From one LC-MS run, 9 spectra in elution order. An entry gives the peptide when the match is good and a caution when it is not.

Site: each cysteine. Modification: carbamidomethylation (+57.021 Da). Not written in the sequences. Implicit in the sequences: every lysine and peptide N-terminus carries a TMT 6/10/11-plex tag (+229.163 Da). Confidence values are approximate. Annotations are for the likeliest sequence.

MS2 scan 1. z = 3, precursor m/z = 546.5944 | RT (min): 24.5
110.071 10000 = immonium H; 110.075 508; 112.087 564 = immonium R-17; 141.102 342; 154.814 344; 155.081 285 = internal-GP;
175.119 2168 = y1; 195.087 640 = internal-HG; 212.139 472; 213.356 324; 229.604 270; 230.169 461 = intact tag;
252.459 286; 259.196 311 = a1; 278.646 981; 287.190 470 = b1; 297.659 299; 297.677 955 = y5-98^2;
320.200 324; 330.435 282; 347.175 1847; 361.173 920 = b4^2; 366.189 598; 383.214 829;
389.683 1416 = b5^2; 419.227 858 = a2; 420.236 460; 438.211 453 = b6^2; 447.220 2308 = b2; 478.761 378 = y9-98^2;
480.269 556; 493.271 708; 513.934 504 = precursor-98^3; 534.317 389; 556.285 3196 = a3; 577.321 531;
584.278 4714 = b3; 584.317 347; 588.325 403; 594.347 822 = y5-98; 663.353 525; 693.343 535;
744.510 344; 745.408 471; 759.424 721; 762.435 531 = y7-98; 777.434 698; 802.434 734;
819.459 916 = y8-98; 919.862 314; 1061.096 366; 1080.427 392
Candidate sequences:
#1 GCHHGPAPPS(ph)RR (high, 99%)
Modifications: phosphorylation on S10
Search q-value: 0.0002
Stretches of unproven order: A7-R11

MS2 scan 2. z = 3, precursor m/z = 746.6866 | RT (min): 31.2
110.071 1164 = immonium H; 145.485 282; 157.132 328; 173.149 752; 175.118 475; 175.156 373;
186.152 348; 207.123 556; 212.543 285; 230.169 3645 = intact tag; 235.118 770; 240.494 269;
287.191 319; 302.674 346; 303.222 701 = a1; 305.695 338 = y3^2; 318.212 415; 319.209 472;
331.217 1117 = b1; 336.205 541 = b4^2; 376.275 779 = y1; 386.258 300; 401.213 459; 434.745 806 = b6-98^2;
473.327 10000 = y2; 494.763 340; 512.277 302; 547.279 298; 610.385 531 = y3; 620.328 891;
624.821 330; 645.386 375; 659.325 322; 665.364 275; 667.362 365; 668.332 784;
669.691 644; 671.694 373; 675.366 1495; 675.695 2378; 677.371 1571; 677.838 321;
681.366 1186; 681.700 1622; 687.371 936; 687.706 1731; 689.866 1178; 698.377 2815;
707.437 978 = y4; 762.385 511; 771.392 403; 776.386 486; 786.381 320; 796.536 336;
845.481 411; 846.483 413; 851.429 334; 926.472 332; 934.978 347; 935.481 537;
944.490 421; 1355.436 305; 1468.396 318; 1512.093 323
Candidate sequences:
#1 TPSRQS(ph)HSSSS(ph)PHPK (very low, 20%)
#2 TPSRQSHSSS(ph)S(ph)PHPK (very low, 15%)
#3 TPSRQSHSS(ph)SS(ph)PHPK (very low, 10%)
#4 TPSRQS(ph)HS(ph)SSSPHPK (very low, 10%)
The fragments leave the site open.

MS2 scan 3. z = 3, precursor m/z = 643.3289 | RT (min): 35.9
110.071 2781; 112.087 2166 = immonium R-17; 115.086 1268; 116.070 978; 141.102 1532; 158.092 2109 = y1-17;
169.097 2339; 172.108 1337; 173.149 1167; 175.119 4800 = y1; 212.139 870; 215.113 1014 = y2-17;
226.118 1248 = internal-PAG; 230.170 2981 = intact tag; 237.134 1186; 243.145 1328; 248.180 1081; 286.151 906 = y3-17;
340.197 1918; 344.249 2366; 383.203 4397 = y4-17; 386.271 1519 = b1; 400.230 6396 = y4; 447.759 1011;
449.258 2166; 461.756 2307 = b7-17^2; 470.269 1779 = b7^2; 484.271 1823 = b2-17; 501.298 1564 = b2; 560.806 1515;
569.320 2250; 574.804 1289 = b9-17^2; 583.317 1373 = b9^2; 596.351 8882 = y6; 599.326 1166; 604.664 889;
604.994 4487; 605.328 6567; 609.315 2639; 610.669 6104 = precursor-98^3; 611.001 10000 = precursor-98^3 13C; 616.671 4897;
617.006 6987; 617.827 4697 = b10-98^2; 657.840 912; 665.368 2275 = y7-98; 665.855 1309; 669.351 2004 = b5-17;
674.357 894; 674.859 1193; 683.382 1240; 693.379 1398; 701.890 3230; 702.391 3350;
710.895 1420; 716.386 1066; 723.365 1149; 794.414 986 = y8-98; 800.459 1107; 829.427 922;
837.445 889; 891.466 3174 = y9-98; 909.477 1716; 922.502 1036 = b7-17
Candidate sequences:
#1 RDAGGPRPES(ph)PVPAGR (high, 99%)
Modifications: phosphorylation on S10
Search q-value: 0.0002
Stretches of unproven order: A3-R7, P8-E9, P11-V12, P13-G15

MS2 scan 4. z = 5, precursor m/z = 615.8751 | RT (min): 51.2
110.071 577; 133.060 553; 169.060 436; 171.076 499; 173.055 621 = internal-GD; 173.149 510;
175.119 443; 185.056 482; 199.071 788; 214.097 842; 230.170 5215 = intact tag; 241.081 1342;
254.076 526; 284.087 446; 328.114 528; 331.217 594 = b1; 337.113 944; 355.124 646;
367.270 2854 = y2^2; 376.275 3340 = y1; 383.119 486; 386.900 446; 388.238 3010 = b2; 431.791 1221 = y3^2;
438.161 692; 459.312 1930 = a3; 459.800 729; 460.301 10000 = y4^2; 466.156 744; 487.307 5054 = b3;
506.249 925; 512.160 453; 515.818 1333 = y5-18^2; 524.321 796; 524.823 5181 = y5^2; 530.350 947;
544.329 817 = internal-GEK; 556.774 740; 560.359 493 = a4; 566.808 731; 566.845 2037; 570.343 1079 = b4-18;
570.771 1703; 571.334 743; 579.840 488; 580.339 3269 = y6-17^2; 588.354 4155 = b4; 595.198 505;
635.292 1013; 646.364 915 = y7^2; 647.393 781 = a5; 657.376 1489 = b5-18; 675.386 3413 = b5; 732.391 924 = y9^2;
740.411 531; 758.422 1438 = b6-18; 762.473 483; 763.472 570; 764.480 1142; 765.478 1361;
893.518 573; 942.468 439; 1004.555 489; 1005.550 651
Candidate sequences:
#1 TGVTSTS(ph)DS(ph)EEEGDDQEGEKK (low, 45%)
#2 TGVTST(ph)SDS(ph)EEEGDDQEGEKK (very low, 25%)
#3 TGVTST(ph)S(ph)DSEEEGDDQEGEKK (very low, 20%)
The fragments leave the site open.

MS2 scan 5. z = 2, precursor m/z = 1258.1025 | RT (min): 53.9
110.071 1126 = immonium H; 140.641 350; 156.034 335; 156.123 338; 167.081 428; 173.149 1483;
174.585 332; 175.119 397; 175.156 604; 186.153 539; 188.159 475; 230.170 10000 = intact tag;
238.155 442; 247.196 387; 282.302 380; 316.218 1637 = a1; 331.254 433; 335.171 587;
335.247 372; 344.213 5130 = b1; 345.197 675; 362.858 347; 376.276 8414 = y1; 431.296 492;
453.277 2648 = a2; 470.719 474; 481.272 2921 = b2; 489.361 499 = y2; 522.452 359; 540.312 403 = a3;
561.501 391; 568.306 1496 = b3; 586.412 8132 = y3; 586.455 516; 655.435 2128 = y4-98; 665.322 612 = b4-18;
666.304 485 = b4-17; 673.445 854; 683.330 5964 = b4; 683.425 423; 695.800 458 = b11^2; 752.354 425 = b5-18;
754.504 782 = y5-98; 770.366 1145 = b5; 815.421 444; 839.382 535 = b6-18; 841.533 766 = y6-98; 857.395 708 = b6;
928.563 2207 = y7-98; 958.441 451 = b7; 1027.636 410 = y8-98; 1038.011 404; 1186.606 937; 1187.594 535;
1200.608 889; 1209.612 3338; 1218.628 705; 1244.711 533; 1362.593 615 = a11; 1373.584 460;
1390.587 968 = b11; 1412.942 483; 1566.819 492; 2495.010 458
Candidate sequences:
#1 NHSDSSTSESEVSSVS(ph)PLK (fairly high, 85%)
#2 NHSDSSTSESEVSS(ph)VSPLK (very low, 15%)
The fragments leave the site open.
Modifications: phosphorylation on S16
Stretches of unproven order: S8-E11, V12-S16

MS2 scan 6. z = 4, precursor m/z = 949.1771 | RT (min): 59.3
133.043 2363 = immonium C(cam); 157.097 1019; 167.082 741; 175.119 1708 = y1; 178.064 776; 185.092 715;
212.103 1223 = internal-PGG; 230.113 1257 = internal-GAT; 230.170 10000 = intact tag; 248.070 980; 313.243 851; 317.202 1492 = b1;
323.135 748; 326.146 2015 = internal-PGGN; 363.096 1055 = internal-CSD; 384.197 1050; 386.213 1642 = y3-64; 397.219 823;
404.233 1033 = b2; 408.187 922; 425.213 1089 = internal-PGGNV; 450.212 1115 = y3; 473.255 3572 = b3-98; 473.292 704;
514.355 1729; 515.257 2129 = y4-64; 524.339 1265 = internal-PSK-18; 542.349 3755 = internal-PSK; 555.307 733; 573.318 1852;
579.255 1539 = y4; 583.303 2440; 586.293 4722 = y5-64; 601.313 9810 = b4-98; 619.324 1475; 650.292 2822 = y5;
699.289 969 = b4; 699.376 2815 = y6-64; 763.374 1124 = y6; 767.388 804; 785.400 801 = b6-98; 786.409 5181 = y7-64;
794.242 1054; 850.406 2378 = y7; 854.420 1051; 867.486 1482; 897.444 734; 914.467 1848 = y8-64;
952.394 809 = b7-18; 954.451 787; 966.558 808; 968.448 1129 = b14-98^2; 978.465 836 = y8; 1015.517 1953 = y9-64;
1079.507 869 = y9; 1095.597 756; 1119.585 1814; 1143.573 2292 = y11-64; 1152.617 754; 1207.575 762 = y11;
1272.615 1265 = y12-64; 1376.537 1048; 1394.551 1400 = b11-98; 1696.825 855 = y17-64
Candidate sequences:
#1 SSS(ph)QPSSCCSDPSKPGGNVEGATQSLAEQM(ox)R (medium, 65%)
#2 SSSQPS(ph)SCCSDPSKPGGNVEGATQSLAEQM(ox)R (very low, 20%)
#3 SSSQPSS(ph)CCSDPSKPGGNVEGATQSLAEQM(ox)R (very low, 10%)
The fragments leave the site open.

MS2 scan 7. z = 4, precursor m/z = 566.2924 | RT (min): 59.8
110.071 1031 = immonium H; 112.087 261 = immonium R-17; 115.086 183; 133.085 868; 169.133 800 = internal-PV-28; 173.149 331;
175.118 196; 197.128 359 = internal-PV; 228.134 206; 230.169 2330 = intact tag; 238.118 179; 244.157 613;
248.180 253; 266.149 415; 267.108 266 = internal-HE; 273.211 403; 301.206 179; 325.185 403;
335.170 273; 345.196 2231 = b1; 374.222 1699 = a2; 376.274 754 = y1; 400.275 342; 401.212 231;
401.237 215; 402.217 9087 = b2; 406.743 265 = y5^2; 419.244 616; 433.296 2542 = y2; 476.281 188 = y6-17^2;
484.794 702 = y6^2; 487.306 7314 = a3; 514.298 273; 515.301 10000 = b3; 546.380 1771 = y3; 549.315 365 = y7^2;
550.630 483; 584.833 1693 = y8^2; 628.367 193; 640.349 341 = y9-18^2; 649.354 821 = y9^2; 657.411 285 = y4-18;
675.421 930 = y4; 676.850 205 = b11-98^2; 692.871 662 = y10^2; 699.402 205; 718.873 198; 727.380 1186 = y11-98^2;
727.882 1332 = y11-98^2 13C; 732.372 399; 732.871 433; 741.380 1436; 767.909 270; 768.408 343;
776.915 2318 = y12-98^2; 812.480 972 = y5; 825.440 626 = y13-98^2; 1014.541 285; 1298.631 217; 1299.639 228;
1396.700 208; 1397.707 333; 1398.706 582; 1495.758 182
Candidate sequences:
#1 DGIPVS(ph)SEAERHELGK (fairly high, 90%)
#2 DGIPVSS(ph)EAERHELGK (very low, 5%)
The fragments leave the site open.
Modifications: phosphorylation on S6
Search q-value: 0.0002
Stretches of unproven order: P4-S6

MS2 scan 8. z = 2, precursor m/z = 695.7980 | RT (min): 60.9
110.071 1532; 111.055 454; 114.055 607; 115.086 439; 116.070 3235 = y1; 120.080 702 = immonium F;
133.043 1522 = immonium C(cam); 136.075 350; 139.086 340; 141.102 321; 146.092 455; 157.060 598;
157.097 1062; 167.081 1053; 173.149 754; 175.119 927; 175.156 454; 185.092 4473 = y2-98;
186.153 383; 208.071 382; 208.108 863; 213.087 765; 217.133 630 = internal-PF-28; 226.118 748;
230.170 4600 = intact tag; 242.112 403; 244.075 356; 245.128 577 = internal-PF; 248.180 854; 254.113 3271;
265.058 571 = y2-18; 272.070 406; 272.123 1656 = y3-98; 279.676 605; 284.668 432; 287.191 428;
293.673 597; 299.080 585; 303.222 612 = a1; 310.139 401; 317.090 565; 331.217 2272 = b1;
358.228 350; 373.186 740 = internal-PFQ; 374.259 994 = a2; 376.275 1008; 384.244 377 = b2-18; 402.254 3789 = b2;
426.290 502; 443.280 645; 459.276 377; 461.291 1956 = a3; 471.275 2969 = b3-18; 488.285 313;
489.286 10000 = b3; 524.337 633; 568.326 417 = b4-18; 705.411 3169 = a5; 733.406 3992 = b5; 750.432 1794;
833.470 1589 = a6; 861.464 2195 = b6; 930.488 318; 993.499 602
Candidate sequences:
#1 TASPFQCSS(ph)P (fairly high, 95%)
Modifications: phosphorylation on S9
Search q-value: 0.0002
Stretches of unproven order: P4-F5, C7-S9

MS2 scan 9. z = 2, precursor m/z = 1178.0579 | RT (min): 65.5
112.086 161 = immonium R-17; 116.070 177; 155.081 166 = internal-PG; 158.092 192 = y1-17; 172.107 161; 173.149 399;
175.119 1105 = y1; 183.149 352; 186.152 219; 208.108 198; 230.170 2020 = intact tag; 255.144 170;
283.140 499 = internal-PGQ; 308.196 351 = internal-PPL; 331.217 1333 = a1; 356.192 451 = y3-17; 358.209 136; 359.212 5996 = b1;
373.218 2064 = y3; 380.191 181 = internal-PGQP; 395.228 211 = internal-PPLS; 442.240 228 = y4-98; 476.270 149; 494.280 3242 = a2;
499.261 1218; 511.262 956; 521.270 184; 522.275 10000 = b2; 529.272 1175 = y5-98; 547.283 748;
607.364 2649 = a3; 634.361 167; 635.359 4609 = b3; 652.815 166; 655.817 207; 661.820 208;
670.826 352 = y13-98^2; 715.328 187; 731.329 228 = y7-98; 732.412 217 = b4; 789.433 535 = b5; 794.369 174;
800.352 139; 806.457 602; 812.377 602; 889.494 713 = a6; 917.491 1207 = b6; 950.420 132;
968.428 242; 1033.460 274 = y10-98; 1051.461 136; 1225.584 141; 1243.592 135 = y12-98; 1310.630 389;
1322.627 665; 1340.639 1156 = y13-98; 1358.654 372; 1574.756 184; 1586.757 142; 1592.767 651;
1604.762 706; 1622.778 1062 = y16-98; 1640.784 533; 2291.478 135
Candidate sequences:
#1 EYIPGQPPLSQSSDSS(ph)PTR (low, 60%)
#2 EYIPGQPPLSQSS(ph)DSSPTR (very low, 25%)
#3 EYIPGQPPLSQS(ph)SDSSPTR (very low, 5%)
#4 EYIPGQPPLS(ph)QSSDSSPTR (very low, 5%)
The fragments leave the site open.

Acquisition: The sample analysed here came from Homo sapiens. Peptides were generated by digestion with trypsin. The mass spectrometer was Q Exactive.